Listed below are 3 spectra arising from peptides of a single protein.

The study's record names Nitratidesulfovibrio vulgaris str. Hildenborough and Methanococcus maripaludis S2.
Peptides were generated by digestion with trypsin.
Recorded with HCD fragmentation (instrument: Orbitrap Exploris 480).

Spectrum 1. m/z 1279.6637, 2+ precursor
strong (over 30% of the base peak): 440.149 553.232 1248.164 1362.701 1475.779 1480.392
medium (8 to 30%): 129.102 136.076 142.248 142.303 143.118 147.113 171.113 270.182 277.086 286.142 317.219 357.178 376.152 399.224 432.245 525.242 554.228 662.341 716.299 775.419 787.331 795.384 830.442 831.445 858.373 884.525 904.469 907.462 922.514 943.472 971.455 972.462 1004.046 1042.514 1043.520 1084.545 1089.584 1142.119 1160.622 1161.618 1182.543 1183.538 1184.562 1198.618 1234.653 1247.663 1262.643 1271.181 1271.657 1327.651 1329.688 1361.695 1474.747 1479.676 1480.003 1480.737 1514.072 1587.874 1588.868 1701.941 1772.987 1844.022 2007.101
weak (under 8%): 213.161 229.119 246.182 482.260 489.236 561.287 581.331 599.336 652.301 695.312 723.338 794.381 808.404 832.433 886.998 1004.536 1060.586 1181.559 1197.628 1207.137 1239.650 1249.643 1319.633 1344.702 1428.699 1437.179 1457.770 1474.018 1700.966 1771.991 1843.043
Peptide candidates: {"M(ox)EYIYAALLLNSAGKEITEDAVK": "99%"}
Fragment annotation: 129.10 = y1-H2O+, 136.08 = imm Y, 147.11 = y1+, 246.18 = y2+, 277.09 = b2+, 286.14 = DAV internal, 317.22 = y3+, 376.15 = b3-CH4SO+, 432.25 = y4+, 440.15 = b3+, 489.24 = b4-CH4SO+, 525.24 = a4+, 553.23 = b4+, 561.29 = y5+, 652.30 = b5-CH4SO+, 662.34 = y6+, 716.30 = b5+, 723.34 = b6-CH4SO+, 775.42 = y7+, 787.33 = b6+, 794.38 = b7-CH4SO+, 858.37 = b7+, 904.47 = y8+, 907.46 = b8-CH4SO+, 971.46 = b8+, 972.46 = b8+ iso1, 1084.55 = b9+, 1089.58 = y10+, 1160.62 = y11+, 1161.62 = y11+ iso1, 1197.63 = b10+, 1247.66 = y12+, 1361.70 = y13+, 1362.70 = y13+ iso1, 1457.77 = y14-NH3+, 1587.87 = y15+, 1588.87 = y15+ iso1, 1700.97 = y16+, 1771.99 = y17+, 1843.04 = y18+

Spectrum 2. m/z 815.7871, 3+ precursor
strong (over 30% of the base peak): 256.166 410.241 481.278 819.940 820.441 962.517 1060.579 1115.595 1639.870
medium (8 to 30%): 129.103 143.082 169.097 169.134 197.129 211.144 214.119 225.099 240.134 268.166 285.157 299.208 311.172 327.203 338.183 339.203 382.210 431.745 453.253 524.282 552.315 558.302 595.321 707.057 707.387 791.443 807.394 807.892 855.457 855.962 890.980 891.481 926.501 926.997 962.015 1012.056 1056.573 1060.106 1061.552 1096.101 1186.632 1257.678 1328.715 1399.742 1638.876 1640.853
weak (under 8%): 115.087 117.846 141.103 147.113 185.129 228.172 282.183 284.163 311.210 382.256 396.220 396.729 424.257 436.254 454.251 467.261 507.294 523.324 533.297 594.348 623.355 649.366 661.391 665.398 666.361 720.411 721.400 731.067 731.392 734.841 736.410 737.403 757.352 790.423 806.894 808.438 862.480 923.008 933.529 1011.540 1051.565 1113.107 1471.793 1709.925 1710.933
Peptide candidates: {"AAIAPVAAAAPAAAAAAPVEEKKEEK": "99%"}
Fragment annotation: 115.09 = a2+, 129.10 = y1-H2O+, 143.08 = b2+, 147.11 = y1+, 214.12 = AAA internal, 228.17 = a3+, 240.13 = AAP internal, 256.17 = b3+, 268.17 = APV internal, 282.18 = IAP internal, 285.16 = AAAA internal, 299.21 = a4+, 311.17 = AAAP internal, 327.20 = b4+, 339.20 = APVA internal, 382.21 = PAAAA internal, 410.24 = PVAAA internal, 424.26 = b5+, 481.28 = PVAAAA internal, 523.32 = b6+, 533.30 = y4+, 558.30 = y9++, 661.39 = y5+, 665.40 = b8+, 790.42 = y6+, 819.94 = y16++, 820.44 = y16++ iso1, 855.46 = y17++, 855.96 = y17++ iso1, 890.98 = y18++, 926.50 = y19++, 927.00 = y19++ iso1, 962.02 = y20++, 1011.54 = y21++, 1051.57 = y22-NH3++, 1115.60 = y9+, 1186.63 = y10+, 1257.68 = y11+, 1328.72 = y12+, 1399.74 = y13+, 1638.88 = y16+, 1639.87 = y16+ iso1, 1709.93 = y17+, 1710.93 = y17+ iso1

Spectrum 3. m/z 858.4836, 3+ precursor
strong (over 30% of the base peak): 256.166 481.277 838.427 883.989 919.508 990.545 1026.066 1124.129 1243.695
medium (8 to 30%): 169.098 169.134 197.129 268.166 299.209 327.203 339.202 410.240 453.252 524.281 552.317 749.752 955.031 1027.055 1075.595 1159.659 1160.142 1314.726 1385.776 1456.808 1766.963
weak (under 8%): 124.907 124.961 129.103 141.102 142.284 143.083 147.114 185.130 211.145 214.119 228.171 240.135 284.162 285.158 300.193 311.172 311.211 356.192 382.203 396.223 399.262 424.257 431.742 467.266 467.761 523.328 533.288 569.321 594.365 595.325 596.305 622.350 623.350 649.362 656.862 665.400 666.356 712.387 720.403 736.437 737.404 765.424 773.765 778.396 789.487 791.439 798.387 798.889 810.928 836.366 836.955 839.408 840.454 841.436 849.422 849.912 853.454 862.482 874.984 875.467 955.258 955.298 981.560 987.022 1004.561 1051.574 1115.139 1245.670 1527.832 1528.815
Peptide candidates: {"AAIAPVAAAAPAAAAAAPVEEKKEEKK": "99%"}
Fragment annotation: 129.10 = y1-H2O+, 141.10 = AP-CO internal, 143.08 = b2+, 147.11 = y1+, 169.10 = AP internal, 169.13 = PV-CO internal, 185.13 = AI internal, 197.13 = PV internal, 214.12 = AAA internal, 228.17 = a3+, 240.14 = AAP internal, 256.17 = b3+, 268.17 = APV internal, 285.16 = AAAA internal, 299.21 = a4+, 311.17 = AAAP internal, 327.20 = b4+, 339.20 = APVA internal, 410.24 = PVAAA internal, 424.26 = b5+, 481.28 = PVAAAA internal, 523.33 = b6+, 524.28 = y8++, 533.29 = y4+, 594.37 = b7+, 622.35 = y10++, 649.36 = y11-NH3++, 665.40 = b8+, 720.40 = y13-NH3++, 736.44 = b9+, 789.49 = y6+, 791.44 = y15-NH3++, 874.98 = y17-H2O++, 875.47 = y17-NH3++, 883.99 = y17++, 919.51 = y18++, 955.03 = y19++, 990.55 = y20++, 1026.07 = y21++, 1075.60 = y22++, 1124.13 = y23++, 1159.66 = y24++, 1243.70 = y10+, 1314.73 = y11+, 1385.78 = y12+, 1456.81 = y13+, 1527.83 = y14+, 1766.96 = y17+

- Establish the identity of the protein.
  Large ribosomal subunit protein P1 (P1, Q6M0L2, Methanococcus maripaludis).

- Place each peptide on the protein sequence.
  MEYIYAALLLNSAGKEITEDAVK (1-23), AAIAPVAAAAPAAAAAAPVEEKKEEK (57-82), AAIAPVAAAAPAAAAAAPVEEKKEEKK (57-83).

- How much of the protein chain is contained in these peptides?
  Of the 99 residues in the protein, the peptides cover 50, or 51%.